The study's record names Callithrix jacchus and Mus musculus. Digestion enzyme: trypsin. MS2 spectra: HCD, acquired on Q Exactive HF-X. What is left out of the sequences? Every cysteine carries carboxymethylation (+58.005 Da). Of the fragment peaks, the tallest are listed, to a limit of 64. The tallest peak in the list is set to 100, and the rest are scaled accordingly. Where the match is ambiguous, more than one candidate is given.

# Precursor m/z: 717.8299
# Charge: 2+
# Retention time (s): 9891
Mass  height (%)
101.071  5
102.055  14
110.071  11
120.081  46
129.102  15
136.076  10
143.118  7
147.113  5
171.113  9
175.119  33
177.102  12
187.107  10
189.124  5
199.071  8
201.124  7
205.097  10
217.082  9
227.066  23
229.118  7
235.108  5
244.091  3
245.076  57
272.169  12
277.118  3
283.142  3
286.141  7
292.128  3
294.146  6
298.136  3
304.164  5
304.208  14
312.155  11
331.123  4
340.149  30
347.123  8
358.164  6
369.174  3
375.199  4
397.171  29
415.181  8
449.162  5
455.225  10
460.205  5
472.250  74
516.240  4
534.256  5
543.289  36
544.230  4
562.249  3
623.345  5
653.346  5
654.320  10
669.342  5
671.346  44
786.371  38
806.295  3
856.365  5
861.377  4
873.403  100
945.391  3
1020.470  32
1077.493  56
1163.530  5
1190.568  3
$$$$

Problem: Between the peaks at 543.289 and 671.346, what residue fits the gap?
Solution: Peak-to-peak difference 128.057; matches glutamine (Q), residue mass 128.059.

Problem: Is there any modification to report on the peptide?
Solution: No modification to report.

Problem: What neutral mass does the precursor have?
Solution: First m/z − 1.00728, then × 2: 1433.645 Da.

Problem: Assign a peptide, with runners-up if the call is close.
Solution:
1. EDLGFSDQAPAER (0.99)

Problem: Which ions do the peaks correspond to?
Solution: 101.071 -> immonium Q, 102.055 -> a(1), 120.081 -> immonium F, 143.118 -> internal LG-CO, 171.113 -> internal LG, 175.119 -> y(1), 177.102 -> internal GF-CO, 201.124 -> internal DL-CO, 205.097 -> internal GF, 217.082 -> a(2), 227.066 -> b(2)-H2O, 229.118 -> internal DL, 235.108 -> internal FS, 244.091 -> internal DQ, 245.076 -> b(2), 286.141 -> internal DLG, 292.128 -> internal GFS, 304.164 -> y(2), 331.123 -> internal SDQ, 340.149 -> b(3)-H2O, 369.174 -> internal APAE, 375.199 -> y(3), 397.171 -> b(4)-H2O, 415.181 -> b(4), 455.225 -> y(4)-NH3, 472.250 -> y(4), 534.256 -> a(5), 543.289 -> y(5), 562.249 -> b(5), 654.320 -> y(6)-NH3, 671.346 -> y(6), 786.371 -> y(7), 873.403 -> y(8), 945.391 -> b(9)-H2O, 1020.470 -> y(9), 1077.493 -> y(10), 1190.568 -> y(11)

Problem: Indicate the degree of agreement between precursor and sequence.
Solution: Calculated m/z 717.8284 implies an error of +2.1 ppm.

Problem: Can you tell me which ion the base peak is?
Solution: m/z 873.403 is y(8): the last 8 residues (SDQAPAER), charge 1+.